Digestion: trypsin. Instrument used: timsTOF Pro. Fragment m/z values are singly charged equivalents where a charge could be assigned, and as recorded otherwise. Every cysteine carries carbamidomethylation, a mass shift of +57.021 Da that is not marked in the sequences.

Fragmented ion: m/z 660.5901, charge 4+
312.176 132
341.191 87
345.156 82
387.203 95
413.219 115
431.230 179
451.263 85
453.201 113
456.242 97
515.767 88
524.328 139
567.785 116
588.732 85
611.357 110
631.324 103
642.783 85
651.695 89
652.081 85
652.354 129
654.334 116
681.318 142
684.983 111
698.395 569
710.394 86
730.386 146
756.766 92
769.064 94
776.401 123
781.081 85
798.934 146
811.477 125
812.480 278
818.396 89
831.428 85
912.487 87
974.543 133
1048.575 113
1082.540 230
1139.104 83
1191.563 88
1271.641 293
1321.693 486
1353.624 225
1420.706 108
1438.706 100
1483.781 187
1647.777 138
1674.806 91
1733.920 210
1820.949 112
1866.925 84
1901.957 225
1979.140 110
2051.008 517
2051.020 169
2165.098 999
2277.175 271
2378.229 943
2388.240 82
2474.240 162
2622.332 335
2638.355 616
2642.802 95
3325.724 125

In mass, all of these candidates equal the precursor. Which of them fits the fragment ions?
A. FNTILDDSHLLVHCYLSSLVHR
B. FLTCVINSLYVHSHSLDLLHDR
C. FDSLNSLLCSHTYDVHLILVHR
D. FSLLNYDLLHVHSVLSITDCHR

A
Matched b and y fragment ions: 18 for A, 1 for B, 3 for C and 3 for D.

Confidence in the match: 99%
Fragment annotation:
312.176	y2
341.191	y6-NH3^2
345.156	b3-H2O
451.263	int. SHLL
524.328	y4
567.785	y9^2
611.357	y5
698.395	y6
798.934	y13^2
811.477	y7
831.428	y21^3
974.543	y8
1082.540	y18^2
1139.104	y19^2
1271.641	y10
1483.781	y12
1647.777	b14-H2O
1733.920	y14
1820.949	y15
2051.008	y17
2277.175	y19
2378.229	y20
2474.240	y21-H2O